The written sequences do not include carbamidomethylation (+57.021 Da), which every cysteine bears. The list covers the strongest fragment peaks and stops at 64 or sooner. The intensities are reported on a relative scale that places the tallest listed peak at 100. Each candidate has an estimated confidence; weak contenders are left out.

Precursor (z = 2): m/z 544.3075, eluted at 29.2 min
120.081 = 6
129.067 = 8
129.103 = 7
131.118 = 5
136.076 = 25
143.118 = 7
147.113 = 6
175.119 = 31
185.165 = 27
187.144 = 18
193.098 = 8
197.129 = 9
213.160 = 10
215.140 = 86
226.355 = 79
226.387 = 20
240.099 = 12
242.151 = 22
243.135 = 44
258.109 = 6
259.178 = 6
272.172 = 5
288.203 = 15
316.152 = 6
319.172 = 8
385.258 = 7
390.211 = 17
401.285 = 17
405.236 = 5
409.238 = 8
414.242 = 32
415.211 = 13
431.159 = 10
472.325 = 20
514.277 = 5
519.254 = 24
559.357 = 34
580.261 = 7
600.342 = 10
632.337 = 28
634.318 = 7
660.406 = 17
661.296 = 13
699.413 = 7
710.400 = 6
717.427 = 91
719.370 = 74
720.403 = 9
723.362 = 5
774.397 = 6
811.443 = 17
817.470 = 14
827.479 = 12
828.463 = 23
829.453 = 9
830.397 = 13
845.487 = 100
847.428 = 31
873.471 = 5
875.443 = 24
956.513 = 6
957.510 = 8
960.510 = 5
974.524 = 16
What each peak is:
ion	m/z
y1 +R	175.119
y2 +I	288.203
y3 +L	401.285
y4 +A	472.325
y5 +S	559.357
y6 +T	660.406
y7 +G	717.427
y8 +Q	845.487
y9 +E	974.524
b2 +LE	243.135
y7-H2O	699.413
y8-H2O	827.479
y8-NH3	828.463
y8-H2O^2+	414.242
y9-H2O	956.513
y9-NH3	957.510
a2	215.140
internal-EQ-H2O	240.099
internal-EQ	258.109
Candidate peptides:
1. LEQGTSALIR, very strong
Modified residues: none
Chemical formula: C46H82N14O16
Matched intensity: 47%
Bonds covered: 9 of 9
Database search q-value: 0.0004
Source protein: MAP7 domain-containing protein 3 (MAP7D3, Q8IWC1)
Neutral mass: 1086.600 Da
Residues whose order the peaks leave open: none

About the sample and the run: The sample was sourced from Homo sapiens. Sample conditions: strain: MCF7; material: cells; extract: pan-14-3-3 immunoprecipitation. Digestion protease: trypsin. Data were collected with HCD fragmentation on Orbitrap Exploris 480.